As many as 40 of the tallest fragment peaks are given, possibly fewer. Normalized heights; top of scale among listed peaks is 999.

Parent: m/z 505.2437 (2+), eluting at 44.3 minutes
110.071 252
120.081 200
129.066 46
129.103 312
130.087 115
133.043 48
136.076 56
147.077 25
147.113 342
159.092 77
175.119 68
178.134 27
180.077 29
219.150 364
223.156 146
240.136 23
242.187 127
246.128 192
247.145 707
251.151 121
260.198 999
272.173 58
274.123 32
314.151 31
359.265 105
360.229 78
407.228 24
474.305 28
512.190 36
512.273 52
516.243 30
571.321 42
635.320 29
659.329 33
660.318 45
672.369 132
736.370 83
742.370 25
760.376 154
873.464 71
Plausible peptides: {"C[Carbamidomethyl]LTAIM[Oxidation]ER": "tentative"}
What each peak is:
mz,ion
175.119,y1
635.320,y5
736.370,y6
274.123,b2
571.321,y5-CH4SO
672.369,y6-CH4SO
133.043,a1
246.128,a2

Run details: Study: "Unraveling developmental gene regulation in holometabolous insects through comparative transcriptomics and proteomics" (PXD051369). Sample species: Bombyx mori. Sample conditions: material: whole animal; time: pupa, day 3 post-pupation; stage: pupa. Proteins were cut into peptides with trypsin. Instrument: Orbitrap Exploris 480; fragmentation: HCD.